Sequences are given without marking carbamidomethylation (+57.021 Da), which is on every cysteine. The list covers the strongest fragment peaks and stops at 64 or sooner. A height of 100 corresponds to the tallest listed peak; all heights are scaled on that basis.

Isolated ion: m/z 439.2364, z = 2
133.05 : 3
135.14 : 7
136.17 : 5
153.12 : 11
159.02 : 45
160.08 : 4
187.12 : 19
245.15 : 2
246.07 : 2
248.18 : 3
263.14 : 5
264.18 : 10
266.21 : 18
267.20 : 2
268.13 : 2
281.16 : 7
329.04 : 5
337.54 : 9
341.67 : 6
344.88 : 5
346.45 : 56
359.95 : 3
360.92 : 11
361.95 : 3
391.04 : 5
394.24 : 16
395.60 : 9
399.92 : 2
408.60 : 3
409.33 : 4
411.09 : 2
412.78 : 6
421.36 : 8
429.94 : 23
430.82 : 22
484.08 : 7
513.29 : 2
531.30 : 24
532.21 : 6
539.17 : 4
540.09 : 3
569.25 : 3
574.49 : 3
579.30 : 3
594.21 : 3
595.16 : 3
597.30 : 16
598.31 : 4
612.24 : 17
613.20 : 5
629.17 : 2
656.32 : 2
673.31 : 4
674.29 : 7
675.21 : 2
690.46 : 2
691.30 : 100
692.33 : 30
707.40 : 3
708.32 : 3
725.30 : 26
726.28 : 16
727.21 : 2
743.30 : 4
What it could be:
1) SVCHLQK[Label:13C(6)]: 0.99
PTMs: a heavy SILAC label on K7; Error: -0.1 ppm; Backbone bonds with an ion: 6 of 6; Species: Mus musculus; Precursor neutral mass: 876.458 Da
Fragment ions:
135.14: y1-18
153.12: y1
159.02: a2
187.12: b2
263.14: y2-18
264.18: y2-17
266.21: y4^2
281.16: y2
329.04: b3-18
346.45: y5^2
394.24: y3
395.60: y6^2
484.08: b4
531.30: y4
532.21: y4 isotope
569.25: a5
579.30: b5-18
597.30: b5
598.31: b5 isotope
674.29: y5-17
675.21: y5-17 isotope
691.30: y5
692.33: y5 isotope
725.30: b6
726.28: b6 isotope

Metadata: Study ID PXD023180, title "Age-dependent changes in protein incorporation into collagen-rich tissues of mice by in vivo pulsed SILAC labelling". Sample from Mus musculus. The sample: treatment: pulsed SILAC heavy lysine diet. The protease here was trypsin. Ion dissociation was performed by CID. Fragment m/z values are accurate only to about 0.5.